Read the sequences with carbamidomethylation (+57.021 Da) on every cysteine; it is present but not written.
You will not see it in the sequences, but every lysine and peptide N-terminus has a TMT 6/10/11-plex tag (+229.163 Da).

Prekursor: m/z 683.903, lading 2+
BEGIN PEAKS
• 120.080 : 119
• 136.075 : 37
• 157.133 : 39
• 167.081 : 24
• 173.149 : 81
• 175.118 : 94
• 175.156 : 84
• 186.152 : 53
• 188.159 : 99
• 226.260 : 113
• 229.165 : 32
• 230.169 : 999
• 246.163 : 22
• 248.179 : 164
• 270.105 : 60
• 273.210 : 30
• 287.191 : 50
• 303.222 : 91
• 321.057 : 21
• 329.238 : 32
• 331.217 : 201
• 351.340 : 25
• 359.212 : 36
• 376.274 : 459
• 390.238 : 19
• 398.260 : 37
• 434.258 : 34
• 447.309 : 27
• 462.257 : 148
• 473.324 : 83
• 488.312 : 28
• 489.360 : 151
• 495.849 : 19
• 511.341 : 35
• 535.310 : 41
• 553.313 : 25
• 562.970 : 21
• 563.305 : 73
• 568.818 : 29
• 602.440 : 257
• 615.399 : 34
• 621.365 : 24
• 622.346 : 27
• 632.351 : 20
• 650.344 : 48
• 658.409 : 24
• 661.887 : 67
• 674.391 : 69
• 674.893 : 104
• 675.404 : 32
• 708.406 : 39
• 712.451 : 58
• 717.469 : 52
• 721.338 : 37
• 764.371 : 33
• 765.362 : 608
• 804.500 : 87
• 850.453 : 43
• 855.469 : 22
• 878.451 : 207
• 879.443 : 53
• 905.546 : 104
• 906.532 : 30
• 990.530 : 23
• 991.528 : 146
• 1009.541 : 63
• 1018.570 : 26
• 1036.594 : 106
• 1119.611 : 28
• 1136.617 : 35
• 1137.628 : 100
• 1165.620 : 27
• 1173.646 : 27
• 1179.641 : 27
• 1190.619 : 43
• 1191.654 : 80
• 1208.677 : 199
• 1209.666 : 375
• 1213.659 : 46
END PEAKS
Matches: {"TMTSDILK": "99%"}
PTMs: only the fixed ones
Formula: C54[13C]8H109N11[15N]2O18S
Calculated mass: 1365.7943 Da
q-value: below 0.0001
Species: Homo sapiens
Peak labels: y1 (376.274); y2 (489.360); y3 (602.440); y4 (717.469); y5 (804.500); y6 (905.546); y7 (1036.594); b1 (331.217); b2 (462.257); b3 (563.305); b4 (650.344); b5 (765.362); b6 (878.451); b7 (991.528); y7-18 (1018.570); a1 (303.222); a2 (434.258); a3 (535.310); a6 (850.453); p-18(2+) (674.893); cleaved tag (230.169)

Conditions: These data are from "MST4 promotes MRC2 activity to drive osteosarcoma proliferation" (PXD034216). In terms of species, the sample is from Homo sapiens. The study examines how the kinase MST4 drives osteosarcoma cell proliferation. SaOS-2 osteosarcoma cells overexpressing MST4 were compared with empty-vector control cells (three dish replicates each) by TMT-labelled quantitative proteomics, with follow-up PRM validation and siRNA knockdown of candidate proteins. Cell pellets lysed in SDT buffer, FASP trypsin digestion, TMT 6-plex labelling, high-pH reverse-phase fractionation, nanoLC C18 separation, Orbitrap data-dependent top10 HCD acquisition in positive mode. Experimental condition: strain: SaOS-2; material: osteosarcoma cells; tmt mix: MST4 overexpression and empty vector control, three replicates each. The peptides come from proteins digested with trypsin. Instrument: Orbitrap Fusion; fragmentation: HCD.